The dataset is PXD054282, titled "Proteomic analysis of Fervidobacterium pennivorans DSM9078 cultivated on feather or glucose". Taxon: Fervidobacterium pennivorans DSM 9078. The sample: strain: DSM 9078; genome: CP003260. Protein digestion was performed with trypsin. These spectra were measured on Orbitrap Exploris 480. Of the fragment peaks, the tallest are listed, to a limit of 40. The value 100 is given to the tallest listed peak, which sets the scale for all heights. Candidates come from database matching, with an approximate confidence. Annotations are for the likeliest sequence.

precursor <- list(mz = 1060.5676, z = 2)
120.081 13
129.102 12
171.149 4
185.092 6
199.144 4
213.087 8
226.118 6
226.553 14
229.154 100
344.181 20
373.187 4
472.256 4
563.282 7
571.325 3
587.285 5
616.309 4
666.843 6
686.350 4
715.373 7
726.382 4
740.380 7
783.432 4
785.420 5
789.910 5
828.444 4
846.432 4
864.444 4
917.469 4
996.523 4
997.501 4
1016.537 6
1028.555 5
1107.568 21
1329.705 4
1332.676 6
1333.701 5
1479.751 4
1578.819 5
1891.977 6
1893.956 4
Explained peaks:
mz,ion
229.154,y2
344.181,y3
563.282,b5
864.444,b8
1107.568,b10
1332.676,b12
666.843,b12++
1479.751,b13
740.380,b13++
1578.819,b14
789.910,b14++
1891.977,b17
846.432,b8-H2O
171.149,internal-VV-CO
185.092,internal-DP-CO
199.144,internal-VV
213.087,internal-DP
226.118,internal-PQ
373.187,internal-PQF
472.256,internal-PQFV
571.325,internal-PQFVV
120.081,imm F
Best hit: FSTNLSTLKDPQFVVVDPL
Probability correct: 90%
Runners-up: none
PTMs: none
Mass error: +0.2 ppm
Bond coverage: 8 of 18
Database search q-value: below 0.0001
Protein's organism: Fervidobacterium pennivorans
Cleavage: one end was not made by the enzyme